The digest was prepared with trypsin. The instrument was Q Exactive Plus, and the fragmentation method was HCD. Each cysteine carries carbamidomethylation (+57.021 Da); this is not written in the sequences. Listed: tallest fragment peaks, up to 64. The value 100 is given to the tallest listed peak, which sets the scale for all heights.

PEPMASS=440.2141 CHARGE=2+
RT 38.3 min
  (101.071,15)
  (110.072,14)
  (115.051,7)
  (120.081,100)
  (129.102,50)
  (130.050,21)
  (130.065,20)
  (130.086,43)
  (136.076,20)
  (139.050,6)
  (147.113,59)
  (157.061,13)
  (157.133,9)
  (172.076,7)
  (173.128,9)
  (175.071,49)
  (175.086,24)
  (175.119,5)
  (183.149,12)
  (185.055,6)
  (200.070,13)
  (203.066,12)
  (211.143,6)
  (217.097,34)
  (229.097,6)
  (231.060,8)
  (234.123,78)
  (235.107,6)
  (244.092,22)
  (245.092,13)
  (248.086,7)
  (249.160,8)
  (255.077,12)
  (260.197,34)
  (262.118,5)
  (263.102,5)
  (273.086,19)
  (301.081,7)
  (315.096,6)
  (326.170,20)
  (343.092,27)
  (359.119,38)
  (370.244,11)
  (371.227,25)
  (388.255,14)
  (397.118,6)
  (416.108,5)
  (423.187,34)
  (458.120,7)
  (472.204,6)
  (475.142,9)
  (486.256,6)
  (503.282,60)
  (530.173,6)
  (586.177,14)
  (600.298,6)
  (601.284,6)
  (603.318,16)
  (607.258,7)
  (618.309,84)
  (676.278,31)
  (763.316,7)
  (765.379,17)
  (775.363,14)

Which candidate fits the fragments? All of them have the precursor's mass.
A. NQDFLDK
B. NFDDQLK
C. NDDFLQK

It's B: NFDDQLK. Matched fragment ions of the b and y series: 2 for A, 7 for B and 3 for C.

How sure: near certain, 99%
Identified fragments: 147.113: y1 | 260.197: y2 | 388.255: y3 | 503.282: y4 | 618.309: y5 | 765.379: y6 | 262.118: b2 | 129.102: y1-H2O | 130.086: y1-NH3 | 370.244: y3-H2O | 371.227: y3-NH3 | 486.256: y4-NH3 | 600.298: y5-H2O | 601.284: y5-NH3 | 245.092: b2-NH3 | 475.142: b4-NH3 | 234.123: a2 | 203.066: int(DD-CO) | 231.060: int(DD) | 235.107: int(FD-CO) | 244.092: int(DQ) | 263.102: int(FD) | 359.119: int(DDQ) | 472.204: int(DDQL) | 101.071: immonium Q | 120.081: immonium F